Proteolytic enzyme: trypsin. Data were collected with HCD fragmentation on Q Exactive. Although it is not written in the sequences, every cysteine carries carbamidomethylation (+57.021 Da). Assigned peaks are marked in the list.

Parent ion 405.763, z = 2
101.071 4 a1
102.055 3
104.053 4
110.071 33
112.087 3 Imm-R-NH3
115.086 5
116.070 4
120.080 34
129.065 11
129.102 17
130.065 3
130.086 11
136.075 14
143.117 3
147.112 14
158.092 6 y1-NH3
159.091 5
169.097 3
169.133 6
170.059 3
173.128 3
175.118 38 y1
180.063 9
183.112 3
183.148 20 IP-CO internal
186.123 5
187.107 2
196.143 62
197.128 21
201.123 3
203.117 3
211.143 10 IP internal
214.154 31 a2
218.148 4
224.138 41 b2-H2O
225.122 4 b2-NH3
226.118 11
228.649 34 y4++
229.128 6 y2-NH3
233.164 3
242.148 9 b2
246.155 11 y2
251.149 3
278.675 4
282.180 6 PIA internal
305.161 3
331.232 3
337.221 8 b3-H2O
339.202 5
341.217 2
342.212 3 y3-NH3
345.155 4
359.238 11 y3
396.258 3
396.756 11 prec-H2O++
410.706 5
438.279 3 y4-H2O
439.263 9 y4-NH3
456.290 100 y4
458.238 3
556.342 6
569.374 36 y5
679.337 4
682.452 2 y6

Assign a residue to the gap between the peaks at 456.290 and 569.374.
The distance between the peaks is 113.084, which fits the residue mass of leucine or isoleucine (L/I), 113.084.

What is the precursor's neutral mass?
By the relation M = (m/z − 1.00728) × 2, M is 809.511 Da.

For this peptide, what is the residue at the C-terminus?
Arginine, written R.

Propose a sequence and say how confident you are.
QIIPIAR - 0.99

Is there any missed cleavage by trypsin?
No site was missed.

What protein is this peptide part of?
Ribosome maturation protein SDO1 (DASC09_020720, A0AAV5QJL2, Saccharomycopsis crataegensis), residues 165 to 171.

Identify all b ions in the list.
b2.

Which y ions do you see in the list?
y1, y2, y3, y4, y5 and y6.